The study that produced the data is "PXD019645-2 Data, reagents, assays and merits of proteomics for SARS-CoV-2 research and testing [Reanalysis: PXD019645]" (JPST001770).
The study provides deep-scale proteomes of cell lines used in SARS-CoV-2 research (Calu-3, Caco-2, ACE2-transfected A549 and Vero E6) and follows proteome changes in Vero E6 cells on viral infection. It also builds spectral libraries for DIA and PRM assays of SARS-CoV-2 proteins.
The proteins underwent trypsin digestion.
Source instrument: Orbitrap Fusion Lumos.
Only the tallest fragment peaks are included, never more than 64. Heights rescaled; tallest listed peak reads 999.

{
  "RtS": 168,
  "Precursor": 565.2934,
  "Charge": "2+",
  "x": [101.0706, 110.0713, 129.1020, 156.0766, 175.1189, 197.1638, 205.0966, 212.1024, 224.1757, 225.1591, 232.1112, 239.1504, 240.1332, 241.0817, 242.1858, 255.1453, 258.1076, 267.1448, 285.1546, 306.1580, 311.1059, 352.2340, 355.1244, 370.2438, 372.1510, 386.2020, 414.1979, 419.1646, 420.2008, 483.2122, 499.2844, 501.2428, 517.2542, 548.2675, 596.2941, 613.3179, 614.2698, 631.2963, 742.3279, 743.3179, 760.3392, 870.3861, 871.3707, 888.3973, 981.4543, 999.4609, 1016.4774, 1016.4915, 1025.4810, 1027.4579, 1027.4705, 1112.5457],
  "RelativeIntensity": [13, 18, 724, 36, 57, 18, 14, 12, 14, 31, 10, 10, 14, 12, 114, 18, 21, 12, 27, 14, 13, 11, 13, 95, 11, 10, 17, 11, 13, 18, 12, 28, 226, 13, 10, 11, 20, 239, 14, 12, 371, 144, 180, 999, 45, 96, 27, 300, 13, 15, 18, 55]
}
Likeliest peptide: LKQENPNMR
Certainty: confident, 99%
Could also be: none close
Monoisotopic mass: 1128.5710 Da
Error: +1.1 ppm
Intensity explained: 71%
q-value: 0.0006
Measured neutral mass: 1128.572 Da
Peaks accounted for: 175.1189 is y1, 306.1580 is y2, 420.2008 is y3, 517.2542 is y4, 631.2963 is y5, 760.3392 is y6, 888.3973 is y7, 1016.4915 is y8, 242.1858 is b2, 370.2438 is b3, 499.2844 is b4, 614.2698 is y5-NH3, 742.3279 is y6-H2O, 743.3179 is y6-NH3, 870.3861 is y7-H2O, 871.3707 is y7-NH3, 999.4609 is y8-NH3, 224.1757 is b2-H2O, 225.1591 is b2-NH3, 352.2340 is b3-H2O, 212.1024 is NP internal, 258.1076 is QE internal, 372.1510 is QEN internal, 386.2020 is KQE internal, 101.0706 is Q immonium